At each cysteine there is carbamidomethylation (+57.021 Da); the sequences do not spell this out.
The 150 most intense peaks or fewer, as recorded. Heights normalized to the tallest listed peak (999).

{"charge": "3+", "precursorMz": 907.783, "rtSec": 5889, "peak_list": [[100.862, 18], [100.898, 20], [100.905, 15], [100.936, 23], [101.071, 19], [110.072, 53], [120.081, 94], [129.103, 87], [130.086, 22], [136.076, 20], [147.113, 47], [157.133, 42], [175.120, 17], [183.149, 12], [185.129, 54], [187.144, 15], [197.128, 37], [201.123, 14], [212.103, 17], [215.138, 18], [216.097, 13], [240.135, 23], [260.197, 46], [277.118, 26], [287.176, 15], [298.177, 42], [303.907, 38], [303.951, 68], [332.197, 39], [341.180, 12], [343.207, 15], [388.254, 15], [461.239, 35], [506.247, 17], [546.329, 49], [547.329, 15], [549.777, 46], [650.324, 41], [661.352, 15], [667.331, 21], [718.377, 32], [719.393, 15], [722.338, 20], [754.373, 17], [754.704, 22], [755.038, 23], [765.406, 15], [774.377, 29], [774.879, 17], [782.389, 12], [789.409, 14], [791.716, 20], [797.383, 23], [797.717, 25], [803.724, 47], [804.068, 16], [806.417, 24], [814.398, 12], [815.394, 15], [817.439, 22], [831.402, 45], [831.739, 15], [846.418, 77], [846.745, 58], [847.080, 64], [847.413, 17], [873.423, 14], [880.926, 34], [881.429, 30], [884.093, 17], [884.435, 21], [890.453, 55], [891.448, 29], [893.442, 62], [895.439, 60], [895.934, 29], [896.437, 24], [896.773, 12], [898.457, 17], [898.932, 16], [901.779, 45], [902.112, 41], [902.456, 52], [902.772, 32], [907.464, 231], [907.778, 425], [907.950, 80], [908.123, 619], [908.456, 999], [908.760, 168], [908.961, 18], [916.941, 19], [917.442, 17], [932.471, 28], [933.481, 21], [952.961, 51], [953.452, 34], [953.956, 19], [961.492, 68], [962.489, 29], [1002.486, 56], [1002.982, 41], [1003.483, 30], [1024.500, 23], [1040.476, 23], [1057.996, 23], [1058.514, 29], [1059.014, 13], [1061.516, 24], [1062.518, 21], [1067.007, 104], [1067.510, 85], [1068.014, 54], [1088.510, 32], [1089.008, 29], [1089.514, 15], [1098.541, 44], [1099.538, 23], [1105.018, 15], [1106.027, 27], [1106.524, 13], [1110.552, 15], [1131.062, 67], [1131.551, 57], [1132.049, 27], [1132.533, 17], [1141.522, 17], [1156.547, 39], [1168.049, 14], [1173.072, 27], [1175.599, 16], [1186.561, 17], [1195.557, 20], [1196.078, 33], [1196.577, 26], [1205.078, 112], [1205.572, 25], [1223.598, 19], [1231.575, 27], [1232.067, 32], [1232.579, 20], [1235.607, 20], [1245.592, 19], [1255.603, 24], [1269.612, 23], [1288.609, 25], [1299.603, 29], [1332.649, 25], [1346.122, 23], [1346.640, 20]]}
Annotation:
101.071	imm Q
110.072	imm H
120.081	imm F
129.103	y1-H2O
130.086	y1-NH3
147.113	y1
157.133	a2
185.129	b2
201.123	int LS
216.097	int SQ
260.197	y2
277.118	int FE
332.197	b3
388.254	y3
461.239	b4
546.329	y5
547.329	y5 iso1
549.777	y10(2+)
661.352	y6
718.377	b6
722.338	y13-NH3(2+)
774.377	y14(2+)
774.879	y14(2+) iso1
789.409	y7
797.383	y21(3+)
797.717	y21(3+) iso1
817.439	b7
873.423	y8-NH3
880.926	b15(2+)
881.429	b15(2+) iso1
890.453	y8
895.439	y16(2+)
895.934	y16(2+) iso1
896.437	y16(2+) iso2
901.779	prec-H2O(3+)
902.112	prec-H2O(3+) iso1
907.778	prec(3+)
932.471	b8
933.481	b8 iso1
952.961	y17(2+)
961.492	y9
962.489	y9 iso1
1002.486	y18(2+)
1002.982	y18(2+) iso1
1003.483	y18(2+) iso2
1057.996	y19-H2O(2+)
1061.516	b9
1062.518	b9 iso1
1067.007	y19(2+)
1067.510	y19(2+) iso1
1068.014	y19(2+) iso2
1088.510	b19(2+)
1089.008	b19(2+) iso1
1089.514	b19(2+) iso2
1098.541	y10
1099.538	y10 iso1
1131.062	y20(2+)
1186.561	y21-H2O(2+)
1231.575	b22(2+)
1232.067	b22(2+) iso1
1232.579	b22(2+) iso2
1332.649	y12
Top candidate: ALFEKEVDELSQSFHATQDSAQLK, secure
Modified residues: none
Molecular formula: C119H185N31O42
Bonds covered: 19 of 23
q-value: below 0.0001
Protein match: Protein Niban 1 (Niban1, Q3UW53)
Location: 366-389

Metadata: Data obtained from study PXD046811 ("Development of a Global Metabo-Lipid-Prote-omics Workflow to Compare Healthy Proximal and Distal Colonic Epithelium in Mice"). Origin (species): Mus musculus. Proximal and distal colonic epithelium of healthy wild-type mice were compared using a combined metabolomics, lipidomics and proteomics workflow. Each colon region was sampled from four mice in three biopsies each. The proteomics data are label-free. Sample details: genotype: wild type; health: healthy. Digestion was done with trypsin. Fragmentation by HCD; spectra measured on Q Exactive HF-X.